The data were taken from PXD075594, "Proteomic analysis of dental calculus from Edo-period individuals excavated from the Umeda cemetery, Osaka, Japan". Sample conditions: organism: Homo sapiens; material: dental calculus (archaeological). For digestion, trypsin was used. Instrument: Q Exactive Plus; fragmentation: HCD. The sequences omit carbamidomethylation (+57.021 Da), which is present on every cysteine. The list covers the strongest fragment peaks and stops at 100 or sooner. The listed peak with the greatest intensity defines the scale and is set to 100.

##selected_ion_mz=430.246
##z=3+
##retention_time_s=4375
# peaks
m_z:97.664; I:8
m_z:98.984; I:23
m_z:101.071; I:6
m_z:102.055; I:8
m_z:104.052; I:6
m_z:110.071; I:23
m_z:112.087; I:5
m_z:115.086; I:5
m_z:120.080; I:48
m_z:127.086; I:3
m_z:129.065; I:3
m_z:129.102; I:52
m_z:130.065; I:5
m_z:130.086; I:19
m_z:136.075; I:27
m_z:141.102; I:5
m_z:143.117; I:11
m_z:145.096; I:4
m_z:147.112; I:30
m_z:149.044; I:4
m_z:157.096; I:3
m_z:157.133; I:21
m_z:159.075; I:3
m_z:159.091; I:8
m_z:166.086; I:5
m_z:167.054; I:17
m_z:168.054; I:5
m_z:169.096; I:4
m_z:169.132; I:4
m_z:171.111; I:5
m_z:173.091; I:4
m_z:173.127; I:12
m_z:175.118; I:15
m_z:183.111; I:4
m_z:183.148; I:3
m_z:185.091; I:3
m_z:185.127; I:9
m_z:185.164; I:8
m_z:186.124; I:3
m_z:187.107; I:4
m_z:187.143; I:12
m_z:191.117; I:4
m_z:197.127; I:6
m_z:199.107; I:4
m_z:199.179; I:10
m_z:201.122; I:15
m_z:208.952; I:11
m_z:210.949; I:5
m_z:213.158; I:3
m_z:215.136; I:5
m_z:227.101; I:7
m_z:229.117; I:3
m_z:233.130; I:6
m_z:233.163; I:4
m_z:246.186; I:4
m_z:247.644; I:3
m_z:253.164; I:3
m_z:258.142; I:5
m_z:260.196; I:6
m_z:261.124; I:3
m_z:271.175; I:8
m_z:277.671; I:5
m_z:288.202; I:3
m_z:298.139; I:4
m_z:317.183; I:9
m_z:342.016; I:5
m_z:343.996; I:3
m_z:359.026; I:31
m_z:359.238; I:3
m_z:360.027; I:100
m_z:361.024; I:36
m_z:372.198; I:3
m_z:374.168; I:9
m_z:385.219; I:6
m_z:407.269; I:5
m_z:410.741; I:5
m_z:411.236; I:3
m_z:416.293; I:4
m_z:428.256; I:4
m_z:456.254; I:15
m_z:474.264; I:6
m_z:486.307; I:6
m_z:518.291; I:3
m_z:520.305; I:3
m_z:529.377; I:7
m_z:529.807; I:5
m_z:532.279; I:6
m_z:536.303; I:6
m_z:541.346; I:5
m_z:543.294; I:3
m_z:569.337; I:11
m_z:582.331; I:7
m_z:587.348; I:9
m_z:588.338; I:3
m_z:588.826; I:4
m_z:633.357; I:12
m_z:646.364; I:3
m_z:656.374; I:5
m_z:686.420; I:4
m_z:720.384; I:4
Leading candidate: LRDALSPEFIK
Est. probability: 0.99
Monoisotopic mass: 1287.7187 Da | Intensity explained: 27% | Bonds covered: 8 of 10 | Precursor neutral mass: 1287.716 Da | Residues whose order the peaks leave open: L1-D3
Annotation: 129.102 y1-H2O, 120.080 imm F, 147.112 y1, 130.086 y1-NH3, 456.254 b4, 633.357 y5, 569.337 b5, 317.183 y5 2+, 102.055 imm E, 385.219 b3, 260.196 y2, 536.303 y4, 541.346 a5, 407.269 y3, 112.087 imm R-NH3, 656.374 b6, 720.384 y6, 253.164 b2-NH3, 518.291 y4-H2O, 127.086 b2-NH3 2+